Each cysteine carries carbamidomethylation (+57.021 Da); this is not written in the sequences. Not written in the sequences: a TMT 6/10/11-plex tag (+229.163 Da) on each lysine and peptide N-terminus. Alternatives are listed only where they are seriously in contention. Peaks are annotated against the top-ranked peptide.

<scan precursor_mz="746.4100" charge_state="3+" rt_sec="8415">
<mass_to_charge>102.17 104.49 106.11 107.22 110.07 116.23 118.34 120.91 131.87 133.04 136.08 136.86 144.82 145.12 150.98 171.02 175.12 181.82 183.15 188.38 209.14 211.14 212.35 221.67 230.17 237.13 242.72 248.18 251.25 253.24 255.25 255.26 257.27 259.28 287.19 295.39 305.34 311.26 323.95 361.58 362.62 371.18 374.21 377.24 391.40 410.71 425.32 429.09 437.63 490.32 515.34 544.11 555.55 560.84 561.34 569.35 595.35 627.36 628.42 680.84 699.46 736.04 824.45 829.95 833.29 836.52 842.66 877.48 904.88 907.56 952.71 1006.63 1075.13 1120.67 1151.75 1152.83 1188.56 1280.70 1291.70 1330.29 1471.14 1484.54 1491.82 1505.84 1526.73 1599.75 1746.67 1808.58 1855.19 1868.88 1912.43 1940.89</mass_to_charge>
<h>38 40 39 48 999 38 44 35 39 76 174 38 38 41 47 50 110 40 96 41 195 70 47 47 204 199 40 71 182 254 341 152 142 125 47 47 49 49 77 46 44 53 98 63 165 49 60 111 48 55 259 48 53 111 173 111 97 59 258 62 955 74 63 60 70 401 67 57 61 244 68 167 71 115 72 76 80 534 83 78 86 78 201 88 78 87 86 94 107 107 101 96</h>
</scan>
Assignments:
b3 +AIT 515.34
b4 +I 628.42
b5 +A 699.46
b6 +H 836.52
b7 +A 907.56
b8 +V 1006.63
b9 +N 1120.67
b9 2+ 560.84
b10 +C 1280.70
PLY internal 374.21
H immonium 110.07
C(cam) immonium 133.04
Y immonium 136.08
whole tag 230.17
Matches:
1. AITIAHAVNCPLYVVHVM (moderate)
Precursor neutral mass: 2236.208 Da

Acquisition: Sample: Cyprinodon variegatus. Recorded for this sample: run type: fraction series; material: liver; sex: male; TMT mix: 5 ethinyl estradiol 100 ng/L pools and 5 solvent control (DMSO) pools; time: 7 days exposure. Protein cleavage by trypsin. Note that the instrument was LTQ Orbitrap Elite.